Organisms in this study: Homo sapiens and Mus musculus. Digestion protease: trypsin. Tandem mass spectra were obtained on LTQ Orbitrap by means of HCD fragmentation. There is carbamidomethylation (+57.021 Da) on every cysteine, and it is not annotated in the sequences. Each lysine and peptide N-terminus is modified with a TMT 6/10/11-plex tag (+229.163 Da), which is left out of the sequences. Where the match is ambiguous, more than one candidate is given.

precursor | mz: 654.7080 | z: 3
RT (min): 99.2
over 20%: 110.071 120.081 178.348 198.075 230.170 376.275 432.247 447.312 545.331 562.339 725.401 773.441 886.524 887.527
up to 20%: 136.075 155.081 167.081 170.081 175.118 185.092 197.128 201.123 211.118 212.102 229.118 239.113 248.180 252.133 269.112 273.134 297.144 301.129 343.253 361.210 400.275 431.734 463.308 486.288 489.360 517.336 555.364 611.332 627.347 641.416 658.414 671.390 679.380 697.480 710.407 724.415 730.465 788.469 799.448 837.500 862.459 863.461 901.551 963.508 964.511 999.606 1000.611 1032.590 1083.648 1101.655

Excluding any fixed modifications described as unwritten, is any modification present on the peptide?
Nope.

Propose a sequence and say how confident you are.
MAIIDILTHYDAK (confidence 99%)

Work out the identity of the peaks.
H immonium = 110.071, Y immonium = 136.075, int(ID-CO) = 201.123, int(TH-CO) = 211.118, int(ID) = 229.118, whole tag = 230.170, int(TH) = 239.113, int(HY-CO) = 273.134, int(HY) = 301.129, b1+ = 361.210, y1+ = 376.275, y5++ = 431.734, b2+ = 432.247, y2+ = 447.312, a3+ = 517.336, b3+ = 545.331, y3+ = 562.339, b4+ = 658.414, y4+ = 725.401, b5+ = 773.441, y5+ = 862.459, y5+ isotope = 863.461, b6+ = 886.524, y6+ = 963.508, b7+ = 999.606

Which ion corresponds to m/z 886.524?
mz=886.524; ion=b6+; description=the first 6 residues (MAIIDI), charge 1+

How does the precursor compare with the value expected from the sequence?
Taking 654.7093 as the calculated m/z, the error equals -2.0 ppm.